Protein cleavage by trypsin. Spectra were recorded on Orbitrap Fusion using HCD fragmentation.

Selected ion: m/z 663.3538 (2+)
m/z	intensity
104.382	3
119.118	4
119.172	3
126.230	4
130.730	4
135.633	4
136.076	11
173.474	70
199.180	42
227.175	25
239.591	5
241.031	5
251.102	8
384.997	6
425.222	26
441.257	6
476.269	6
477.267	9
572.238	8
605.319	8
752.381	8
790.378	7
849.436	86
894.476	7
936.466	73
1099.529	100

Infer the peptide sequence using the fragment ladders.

The precursor m/z of 663.3538 at charge 2+ translates to a neutral mass of 1324.693 Da.

y series, read from the C-terminus, beginning at water plus a proton (19.018):
y 476.269: +457.251 = an unresolved gap
y 605.319: +129.050 = E
y 752.381: +147.062 = F
y 849.436: +97.055 = P
y 936.466: +87.030 = S
y 1099.529: +163.063 = Y
From the last y ion up to MH+: 226.17 = maybe L/I + L/I

b fragments, read from the N-terminus, starting with one proton (1.007):
b2 227.175: +226.168 = maybe L/I + L/I
b4 477.267: +250.092 = tentatively S + Y, order unknown

Combined: [gap 226.168]YSPFE[gap 457.251]. These steps give only the mass of each gap.

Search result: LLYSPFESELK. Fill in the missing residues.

Gap 226.168 -> LL (226.168)
Gap 457.251 -> SELK (457.254)
Peptide mass: 1324.691 Da (calculated).

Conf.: 0.99
Explained peaks:
m/z 476.269: y4
m/z 605.319: y5
m/z 752.381: y6
m/z 849.436: y7
m/z 425.222: y7²⁺
m/z 936.466: y8
m/z 1099.529: y9
m/z 227.175: b2
m/z 477.267: b4
m/z 199.180: a2
m/z 251.102: internal YS
m/z 136.076: Y immonium